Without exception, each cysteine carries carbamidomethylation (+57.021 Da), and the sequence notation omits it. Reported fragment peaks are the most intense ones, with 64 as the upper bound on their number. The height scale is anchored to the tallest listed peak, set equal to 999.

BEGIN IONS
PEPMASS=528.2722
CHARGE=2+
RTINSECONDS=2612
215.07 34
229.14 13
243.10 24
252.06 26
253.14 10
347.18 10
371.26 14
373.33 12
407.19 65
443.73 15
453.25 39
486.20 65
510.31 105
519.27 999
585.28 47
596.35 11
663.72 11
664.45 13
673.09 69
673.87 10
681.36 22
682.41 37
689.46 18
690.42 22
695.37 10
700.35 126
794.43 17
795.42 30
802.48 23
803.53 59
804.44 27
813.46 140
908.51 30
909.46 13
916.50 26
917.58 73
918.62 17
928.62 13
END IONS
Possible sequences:
#1 EIIDVDHSK - firm
Error: +0.3 ppm | Bonds covered: 4 of 8 | Source protein: FeS assembly protein SufD (sufD, A0A0H3KFA1) | Order not shown by the fragments: E1-I2, D6-K9
Identified fragments: 215.07 (a2) | 243.10 (b2) | 407.19 (y7(2+)) | 453.25 (b4-18) | 486.20 (y4) | 519.27 (prec-18(2+)) | 585.28 (y5) | 682.41 (y6-18) | 700.35 (y6) | 795.42 (y7-18) | 813.46 (y7) | 908.51 (y8-18)

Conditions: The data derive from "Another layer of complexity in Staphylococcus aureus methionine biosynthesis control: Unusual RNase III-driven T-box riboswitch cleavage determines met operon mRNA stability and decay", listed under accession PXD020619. Derived from Staphylococcus aureus subsp. aureus str. Newman. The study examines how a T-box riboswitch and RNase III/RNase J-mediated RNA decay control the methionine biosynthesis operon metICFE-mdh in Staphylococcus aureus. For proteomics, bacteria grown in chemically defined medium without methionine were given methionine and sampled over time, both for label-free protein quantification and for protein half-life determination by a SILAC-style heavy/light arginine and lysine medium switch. Peptides were generated by digestion with trypsin. For these spectra the fragmentation method was CID. Expect fragment mass errors of up to 0.5 m/z.